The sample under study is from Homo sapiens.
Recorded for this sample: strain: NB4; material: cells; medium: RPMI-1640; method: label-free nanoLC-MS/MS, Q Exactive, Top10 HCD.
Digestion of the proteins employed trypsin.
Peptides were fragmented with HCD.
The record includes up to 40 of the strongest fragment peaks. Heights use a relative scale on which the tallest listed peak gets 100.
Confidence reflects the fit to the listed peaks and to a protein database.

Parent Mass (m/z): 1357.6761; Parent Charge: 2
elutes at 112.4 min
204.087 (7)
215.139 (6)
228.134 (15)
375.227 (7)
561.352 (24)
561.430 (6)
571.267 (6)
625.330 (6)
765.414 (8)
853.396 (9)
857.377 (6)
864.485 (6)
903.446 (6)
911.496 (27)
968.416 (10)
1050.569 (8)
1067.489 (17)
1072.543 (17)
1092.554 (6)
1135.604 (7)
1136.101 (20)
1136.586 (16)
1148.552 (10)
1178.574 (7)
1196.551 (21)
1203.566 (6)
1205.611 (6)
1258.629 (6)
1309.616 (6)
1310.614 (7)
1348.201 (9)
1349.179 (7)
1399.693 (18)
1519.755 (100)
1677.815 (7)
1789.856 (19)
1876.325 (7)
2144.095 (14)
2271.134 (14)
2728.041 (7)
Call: GVDLDAPGSINGVPLLEVDLDSFEDK
Probability correct: 0.90
Elemental formula: C119H188N28O44
Source protein: Pre-mRNA 3'-end-processing factor FIP1 (FIP1L1, Q6UN15)
Species: Homo sapiens
Neutral mass: 2713.338 Da
Order not shown by the fragments: G1-A6, P7-I10, N11-V13, P14-L15, L20-K26
Fragment ions: 228.13: internal IN | 571.27: b6 | 853.40: y7 | 968.42: y8 | 1067.49: y9 | 1072.54: y20^2 | 1178.57: b13-17 | 1196.55: y10 | 1309.62: y11 | 1310.61: y11 13C | 1349.18: precursor-17^2 | 1519.76: y13 | 1789.86: y16 | 2144.10: y20